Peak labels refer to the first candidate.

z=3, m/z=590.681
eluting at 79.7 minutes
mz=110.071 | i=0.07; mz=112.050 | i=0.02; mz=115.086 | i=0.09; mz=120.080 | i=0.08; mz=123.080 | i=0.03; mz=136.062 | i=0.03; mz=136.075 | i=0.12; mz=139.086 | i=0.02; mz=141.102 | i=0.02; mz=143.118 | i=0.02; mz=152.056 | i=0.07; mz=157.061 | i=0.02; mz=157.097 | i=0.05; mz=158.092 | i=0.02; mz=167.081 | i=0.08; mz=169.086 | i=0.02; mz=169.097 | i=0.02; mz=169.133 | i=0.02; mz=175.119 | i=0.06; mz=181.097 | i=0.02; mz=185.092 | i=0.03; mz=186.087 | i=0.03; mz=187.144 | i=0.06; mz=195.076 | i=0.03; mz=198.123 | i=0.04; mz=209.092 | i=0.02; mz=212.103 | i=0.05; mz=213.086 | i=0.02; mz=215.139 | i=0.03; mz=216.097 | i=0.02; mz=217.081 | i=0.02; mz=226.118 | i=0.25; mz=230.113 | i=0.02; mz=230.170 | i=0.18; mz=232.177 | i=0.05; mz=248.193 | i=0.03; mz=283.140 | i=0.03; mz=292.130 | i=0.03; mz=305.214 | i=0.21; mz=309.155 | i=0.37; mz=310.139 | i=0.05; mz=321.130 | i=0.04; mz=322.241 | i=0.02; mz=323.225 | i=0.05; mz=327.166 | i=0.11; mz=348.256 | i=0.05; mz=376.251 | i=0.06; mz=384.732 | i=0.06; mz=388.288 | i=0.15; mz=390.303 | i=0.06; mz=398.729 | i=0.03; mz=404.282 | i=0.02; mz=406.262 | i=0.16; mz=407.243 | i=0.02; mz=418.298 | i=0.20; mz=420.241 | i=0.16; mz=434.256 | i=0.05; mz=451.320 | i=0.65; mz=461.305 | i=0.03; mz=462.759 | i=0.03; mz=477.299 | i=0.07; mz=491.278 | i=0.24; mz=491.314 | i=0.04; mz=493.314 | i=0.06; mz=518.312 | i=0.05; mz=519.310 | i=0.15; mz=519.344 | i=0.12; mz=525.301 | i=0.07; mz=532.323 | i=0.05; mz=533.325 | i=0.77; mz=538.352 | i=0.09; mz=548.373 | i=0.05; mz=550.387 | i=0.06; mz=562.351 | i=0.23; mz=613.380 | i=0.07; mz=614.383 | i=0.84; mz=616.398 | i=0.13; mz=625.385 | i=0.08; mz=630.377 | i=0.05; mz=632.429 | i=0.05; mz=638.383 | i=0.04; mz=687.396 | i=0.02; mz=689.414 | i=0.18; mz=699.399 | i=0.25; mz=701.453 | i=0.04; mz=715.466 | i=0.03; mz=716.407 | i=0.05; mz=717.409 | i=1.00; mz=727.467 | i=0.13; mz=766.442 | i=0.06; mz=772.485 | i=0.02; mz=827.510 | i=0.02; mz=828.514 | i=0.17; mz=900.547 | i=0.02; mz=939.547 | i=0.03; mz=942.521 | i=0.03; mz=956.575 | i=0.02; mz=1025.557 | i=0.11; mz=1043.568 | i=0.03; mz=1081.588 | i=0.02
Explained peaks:
451.32  y1
614.38  y2
727.47  y3
828.51  y4
956.58  y5
418.30  b1
533.33  b2
630.38  b3
717.41  b4
942.52  b6
1043.57  b7
939.55  y5-NH3
518.31  y6-H2O(2+)
699.40  b4-H2O
1025.56  b7-H2O
390.30  a1
689.41  a4
157.10  int. PS-CO
167.08  int. PS-H2O
185.09  int. PS
187.14  int. TI-CO
198.12  int. PQ-CO
212.10  int. QT-H2O
213.09  int. DP
215.14  int. TI
226.12  int. PQ
230.11  int. QT
309.16  int. PQT-H2O
327.17  int. PQT
136.08  imm(Y)
305.21  whole tag
Suggested sequence: (+304.21)-LDPSPQTIYK(+304.21), 0.99
Molecular formula: C69[13C]14H134N14[15N]4O23
Theoretical neutral mass: 1769.0220 Da
Share of listed intensity explained: 61%
Cleavages seen: 9 of 9
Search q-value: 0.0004
Organism: Mus musculus
Residues the ladder does not order: none

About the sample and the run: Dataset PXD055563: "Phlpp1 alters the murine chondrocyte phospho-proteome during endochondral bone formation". The biological material was derived from Mus musculus. Conditions of this sample: material: chondrocytes; extract: phosphopeptide enriched (Fe-NTA); fraction: 08. Digested with trypsin. Mass spectrometer used: Orbitrap Fusion Lumos.